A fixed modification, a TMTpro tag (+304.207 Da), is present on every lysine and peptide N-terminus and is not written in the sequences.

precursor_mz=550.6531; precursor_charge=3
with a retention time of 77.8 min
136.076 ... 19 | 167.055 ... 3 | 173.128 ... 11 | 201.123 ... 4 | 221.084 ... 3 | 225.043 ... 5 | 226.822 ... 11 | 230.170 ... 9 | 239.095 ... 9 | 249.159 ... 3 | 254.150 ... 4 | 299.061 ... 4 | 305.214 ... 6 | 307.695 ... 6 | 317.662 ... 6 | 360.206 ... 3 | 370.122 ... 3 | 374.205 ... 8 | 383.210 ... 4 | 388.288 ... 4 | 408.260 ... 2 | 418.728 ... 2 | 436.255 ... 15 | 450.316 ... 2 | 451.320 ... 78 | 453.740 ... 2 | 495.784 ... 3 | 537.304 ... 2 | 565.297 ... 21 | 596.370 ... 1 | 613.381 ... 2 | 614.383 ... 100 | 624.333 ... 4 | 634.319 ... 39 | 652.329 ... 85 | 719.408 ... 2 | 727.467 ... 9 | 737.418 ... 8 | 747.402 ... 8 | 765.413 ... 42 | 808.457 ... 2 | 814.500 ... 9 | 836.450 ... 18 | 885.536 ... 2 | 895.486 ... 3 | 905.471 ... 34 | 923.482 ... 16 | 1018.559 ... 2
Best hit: MESLASLYK
Probability correct: 0.99
Formula: C62[13C]14H126N12[15N]4O21S
Calculated mass: 1648.9355 Da
Mass error: +1.2 ppm
Bond coverage: 8 of 8
Observed mass: 1648.937 Da
Labelled peaks: [(451.320, "y1"), (614.383, "y2"), (307.695, "y2^2+"), (727.467, "y3"), (814.500, "y4"), (885.536, "y5"), (436.255, "b1"), (565.297, "b2"), (652.329, "b3"), (765.413, "b4"), (836.450, "b5"), (923.482, "b6"), (596.370, "y2-H2O"), (634.319, "b3-H2O"), (747.402, "b4-H2O"), (905.471, "b6-H2O"), (1018.559, "b7-H2O"), (408.260, "a1"), (537.304, "a2"), (624.333, "a3"), (737.418, "a4"), (808.457, "a5"), (895.486, "a6"), (173.128, "int SL-CO"), (201.123, "int SL"), (136.076, "imm. Y"), (305.214, "whole tag")]

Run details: The proteins were cleaved with trypsin. Instrument used: Orbitrap Fusion Lumos.